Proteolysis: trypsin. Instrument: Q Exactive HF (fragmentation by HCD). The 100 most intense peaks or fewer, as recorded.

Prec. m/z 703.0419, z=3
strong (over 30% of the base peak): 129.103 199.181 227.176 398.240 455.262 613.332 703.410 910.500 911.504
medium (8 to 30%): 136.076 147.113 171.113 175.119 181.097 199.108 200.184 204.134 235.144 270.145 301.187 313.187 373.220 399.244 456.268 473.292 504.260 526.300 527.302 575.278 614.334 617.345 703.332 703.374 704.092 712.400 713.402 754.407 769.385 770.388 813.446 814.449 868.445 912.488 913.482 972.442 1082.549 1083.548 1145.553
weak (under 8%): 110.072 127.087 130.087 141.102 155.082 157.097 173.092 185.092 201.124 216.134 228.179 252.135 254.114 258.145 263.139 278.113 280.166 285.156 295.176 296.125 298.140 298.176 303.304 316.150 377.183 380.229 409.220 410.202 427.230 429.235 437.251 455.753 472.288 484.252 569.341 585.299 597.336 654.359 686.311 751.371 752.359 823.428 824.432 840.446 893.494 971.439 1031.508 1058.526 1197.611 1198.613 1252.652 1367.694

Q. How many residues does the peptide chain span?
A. Peptide length = 22 residues.

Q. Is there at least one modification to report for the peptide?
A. No, none.

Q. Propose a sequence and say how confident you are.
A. ILSDPSKNGIGDPTVSAGPPGK
P(correct): 0.99

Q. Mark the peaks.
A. 147.113 y1, 204.134 y2, 301.187 y3, 398.240 y4, 455.262 y5, 526.300 y6, 613.332 y7, 712.400 y8, 813.446 y9, 910.500 y10, 455.753 y10 2+, 1082.549 y12, 1252.652 y14, 227.176 b2, 429.235 b4, 912.488 b9, 1197.611 b12, 129.103 y1-H2O, 130.087 y1-NH3, 380.229 y4-H2O, 504.260 y11-H2O 2+, 199.181 a2, 127.087 GP-CO internal, 155.082 GP internal, 157.097 PS-CO internal, 171.113 GI internal, 181.097 PT-H2O internal, 185.092 PS internal, 199.108 PT internal, 201.124 LS internal, 216.134 SK internal, 252.135 GPP internal, 258.145 VSA internal, 280.166 PTV-H2O internal, 285.156 NGI internal, 295.176 PSK-H2O internal, 298.140 LSD-H2O internal, 298.176 PTV internal, 313.187 PSK internal, 316.150 LSD internal, 427.230 PSKN internal, 484.252 PSKNG internal, 597.336 PSKNGI internal, 200.184 a2 M+1, 228.179 b2 M+1, 399.244 y4 M+1, 456.268 y5 M+1, 527.302 y6 M+1, 614.334 y7 M+1, 713.402 y8 M+1, 814.449 y9 M+1, 911.504 y10 M+1, 1083.548 y12 M+1, 1198.613 b12 M+1